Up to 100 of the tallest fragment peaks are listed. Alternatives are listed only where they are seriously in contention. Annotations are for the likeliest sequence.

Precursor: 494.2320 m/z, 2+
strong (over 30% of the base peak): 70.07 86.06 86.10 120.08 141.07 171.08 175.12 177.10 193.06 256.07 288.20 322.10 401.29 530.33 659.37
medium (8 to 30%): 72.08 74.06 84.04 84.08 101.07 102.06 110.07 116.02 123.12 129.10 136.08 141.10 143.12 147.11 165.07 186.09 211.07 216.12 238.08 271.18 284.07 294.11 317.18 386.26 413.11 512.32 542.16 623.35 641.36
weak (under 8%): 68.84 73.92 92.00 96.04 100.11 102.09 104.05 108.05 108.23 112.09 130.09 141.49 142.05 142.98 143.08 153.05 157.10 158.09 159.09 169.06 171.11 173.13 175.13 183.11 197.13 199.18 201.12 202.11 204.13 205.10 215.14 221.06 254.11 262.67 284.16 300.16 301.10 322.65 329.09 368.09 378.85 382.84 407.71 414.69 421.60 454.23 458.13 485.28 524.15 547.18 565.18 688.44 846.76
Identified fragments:
y1 +R 175.12
y2 +L 288.20
y3 +L 401.29
y4 +E 530.33
y5 +E 659.37
b2 +FT[Phospho] 329.09
b3 +E 458.13
y1-NH3 158.09
y2-NH3 271.18
y4-H2O 512.32
y5-H2O 641.36
a2 301.10
immonium E-H2O 84.04
immonium L/I 86.10
immonium E 102.06
immonium R-NH3 112.09
immonium F 120.08
Top hit: FT[Phospho]EELLR
Certainty: very high
Modifications: phosphorylation on T2
Monoisotopic mass: 986.4474 Da
Intensity explained: 41%
Bond coverage: 5 of 6
Neutral mass: 986.449 Da

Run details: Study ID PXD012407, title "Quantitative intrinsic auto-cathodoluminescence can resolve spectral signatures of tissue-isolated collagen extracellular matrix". Spectra were acquired on Q Exactive.